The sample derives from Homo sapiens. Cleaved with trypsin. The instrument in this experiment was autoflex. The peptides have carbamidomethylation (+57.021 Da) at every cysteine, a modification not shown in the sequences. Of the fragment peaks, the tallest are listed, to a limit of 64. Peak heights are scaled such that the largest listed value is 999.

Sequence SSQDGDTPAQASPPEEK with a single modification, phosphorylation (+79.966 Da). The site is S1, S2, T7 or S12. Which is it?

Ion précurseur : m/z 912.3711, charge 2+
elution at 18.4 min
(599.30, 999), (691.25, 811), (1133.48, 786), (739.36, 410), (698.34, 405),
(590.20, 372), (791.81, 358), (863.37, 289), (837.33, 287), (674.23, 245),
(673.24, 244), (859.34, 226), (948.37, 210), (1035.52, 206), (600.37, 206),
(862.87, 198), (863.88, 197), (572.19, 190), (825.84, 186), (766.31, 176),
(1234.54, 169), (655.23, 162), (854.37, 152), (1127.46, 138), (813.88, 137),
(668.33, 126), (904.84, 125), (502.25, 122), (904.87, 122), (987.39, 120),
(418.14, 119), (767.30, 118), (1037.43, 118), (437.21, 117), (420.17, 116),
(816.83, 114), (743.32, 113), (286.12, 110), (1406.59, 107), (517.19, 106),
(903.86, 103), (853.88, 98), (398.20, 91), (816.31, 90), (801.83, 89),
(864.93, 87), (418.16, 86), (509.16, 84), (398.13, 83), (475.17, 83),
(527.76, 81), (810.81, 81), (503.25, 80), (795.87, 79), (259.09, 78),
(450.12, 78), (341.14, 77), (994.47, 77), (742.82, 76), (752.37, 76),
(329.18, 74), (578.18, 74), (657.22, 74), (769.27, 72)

Supporting ion data: b7 at 691.25, y7 at 837.33 and y10 at 1133.48. Fit: S12, not T7. When tested against b6 at 590.20, b7 at 691.25 and y10 at 1133.48, the placement at S12 holds and the placement at S2 does not. A fit to b6 at 590.20, b7 at 691.25 and y10 at 1133.48 is obtained with S12 and not with S1. The modified site is S12, giving SSQDGDTPAQAS[Phospho]PPEEK.

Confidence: 99%
Ion assignments: 398.20: int. TPAQ | 418.16: b4 | 475.17: b5 | 502.25: y4 | 572.19: b6-H2O | 590.20: b6 | 599.30: y5 | 668.33: y6-H3PO4 | 673.24: b7-H2O | 674.23: b7-NH3 | 691.25: b7 | 739.36: y7-H3PO4 | 766.31: y6 | 816.31: y15-H2O 2+ | 816.83: y15-NH3 2+ | 837.33: y7 | 859.34: b9 | 863.37: precursor-H3PO4 2+ | 903.86: precursor-NH3 2+ | 948.37: y8-NH3 | 987.39: b10 | 1035.52: y10-H3PO4 | 1127.46: b12-H3PO4 | 1133.48: y10 | 1234.54: y11 | 1406.59: y13